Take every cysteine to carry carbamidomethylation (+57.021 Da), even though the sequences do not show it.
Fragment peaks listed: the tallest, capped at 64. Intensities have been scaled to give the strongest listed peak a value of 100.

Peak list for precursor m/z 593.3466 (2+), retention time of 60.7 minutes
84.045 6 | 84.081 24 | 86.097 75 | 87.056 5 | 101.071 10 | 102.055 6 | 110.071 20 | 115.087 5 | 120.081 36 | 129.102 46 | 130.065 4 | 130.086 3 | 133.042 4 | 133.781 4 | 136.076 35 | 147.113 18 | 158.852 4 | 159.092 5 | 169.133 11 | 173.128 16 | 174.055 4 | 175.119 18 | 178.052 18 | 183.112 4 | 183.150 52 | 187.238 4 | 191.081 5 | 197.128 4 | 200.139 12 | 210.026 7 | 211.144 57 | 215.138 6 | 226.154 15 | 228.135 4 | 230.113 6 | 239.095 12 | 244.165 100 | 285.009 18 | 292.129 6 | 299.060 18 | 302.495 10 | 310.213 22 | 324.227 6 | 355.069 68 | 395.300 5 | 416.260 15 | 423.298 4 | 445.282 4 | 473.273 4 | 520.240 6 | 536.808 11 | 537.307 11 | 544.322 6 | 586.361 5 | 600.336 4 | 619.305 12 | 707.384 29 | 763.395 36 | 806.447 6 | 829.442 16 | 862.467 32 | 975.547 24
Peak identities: {"84.045": "imm(Q-NH3)", "84.081": "imm(K-NH3)", "86.097": "imm(L/I)", "101.071": "imm(Q)", "129.102": "y(1)-H2O", "130.086": "y(1)-NH3", "136.076": "imm(Y)", "147.113": "y(1)", "183.150": "a(2)", "211.144": "b(2)", "226.154": "y(2)-H2O", "244.165": "y(2)", "310.213": "int(PLV)", "324.227": "b(3)", "395.300": "a(4)", "423.298": "b(4)", "473.273": "int(PLVY)", "520.240": "int(YIQD)", "536.808": "y(9)^2+", "537.307": "y(9)^2+ iso1", "586.361": "b(5)", "600.336": "y(5)", "763.395": "y(6)", "862.467": "y(7)", "975.547": "y(8)"}
Best match: IPLVYIQDPK - 99%
PTMs: none | Theoretical neutral mass: 1184.6805 Da | Share of listed intensity explained: 59% | Bonds covered: 7 of 9 | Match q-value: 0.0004 | Organism: Homo sapiens | Precursor neutral mass: 1184.679 Da

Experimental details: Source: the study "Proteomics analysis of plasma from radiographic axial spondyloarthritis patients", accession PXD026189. The specimen is from Homo sapiens. Experimental condition: material: depleted plasma; time: baseline; treatment: none (pre-treatment); clinical group: axial spondyloarthritis, non-responder. Proteins were cut into peptides with trypsin. For these measurements the instrument was Q Exactive HF.